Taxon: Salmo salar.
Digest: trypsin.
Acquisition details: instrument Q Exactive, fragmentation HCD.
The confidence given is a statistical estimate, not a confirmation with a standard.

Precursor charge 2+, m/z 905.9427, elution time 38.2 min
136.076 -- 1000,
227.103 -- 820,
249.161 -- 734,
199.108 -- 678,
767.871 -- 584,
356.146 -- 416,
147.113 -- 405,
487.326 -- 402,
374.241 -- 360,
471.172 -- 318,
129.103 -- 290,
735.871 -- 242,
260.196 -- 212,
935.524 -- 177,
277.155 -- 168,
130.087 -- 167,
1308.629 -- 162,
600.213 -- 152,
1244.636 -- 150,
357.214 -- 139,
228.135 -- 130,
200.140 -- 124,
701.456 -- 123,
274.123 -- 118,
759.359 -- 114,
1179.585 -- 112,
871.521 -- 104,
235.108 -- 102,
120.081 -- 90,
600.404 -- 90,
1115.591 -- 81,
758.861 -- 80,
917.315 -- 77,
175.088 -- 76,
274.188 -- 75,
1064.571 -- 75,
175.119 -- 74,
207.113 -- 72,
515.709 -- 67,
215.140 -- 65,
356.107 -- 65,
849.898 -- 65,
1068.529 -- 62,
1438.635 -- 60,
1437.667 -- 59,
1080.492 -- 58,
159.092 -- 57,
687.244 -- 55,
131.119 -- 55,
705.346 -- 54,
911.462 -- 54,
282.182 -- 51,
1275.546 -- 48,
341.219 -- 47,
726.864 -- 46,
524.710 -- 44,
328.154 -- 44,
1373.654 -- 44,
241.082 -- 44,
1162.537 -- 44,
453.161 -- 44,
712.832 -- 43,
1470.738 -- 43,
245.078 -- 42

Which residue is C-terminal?
Lysine, symbol K.

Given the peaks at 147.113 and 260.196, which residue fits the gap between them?
The distance between the peaks is 113.083, which fits the residue mass of leucine or isoleucine (L/I), 113.084.

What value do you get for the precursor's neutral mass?
1809.871 Da, the result of (m/z minus 1.00728) times 2.

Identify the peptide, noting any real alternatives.
LYPEEDESM[Oxidation]TILNIK
Estimated confidence: confident, 99%

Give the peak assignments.
147.113 y1+, 260.196 y2+, 374.241 y3+, 487.326 y4+, 600.404 y5+, 701.456 y6+, 935.524 y8+, 1064.571 y9+, 1179.585 y10+, 1308.629 y11+, 767.871 y13++, 277.155 b2+, 1437.667 b12+, 129.103 y1-H2O+, 130.087 y1-NH3+, 357.214 y3-NH3+, 871.521 y8-CH4SO+, 1115.591 y10-CH4SO+, 1244.636 y11-CH4SO+, 1470.738 y13-CH4SO+, 735.871 y13-CH4SO++, 758.861 y13-H2O++, 759.359 y13-NH3++, 1373.654 b12-CH4SO+, 249.161 a2+, 199.108 internal PE-CO, 200.140 internal LN-CO, 215.140 internal TI, 227.103 internal PE, 228.135 internal LN, 245.078 internal ED, 341.219 internal ILN, 356.146 internal PEE, 471.172 internal PEED, 600.213 internal PEEDE, 687.244 internal PEEDES, 136.076 Y immonium

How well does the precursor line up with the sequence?
Theoretical m/z 905.9426; mass error +0.1 ppm.

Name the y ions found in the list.
y1, y2, y3, y4, y5, y6, y8, y9, y10, y11 and y13.

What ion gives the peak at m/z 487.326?
At m/z 487.326: y4+, corresponding to the last 4 residues (LNIK), charge 1+.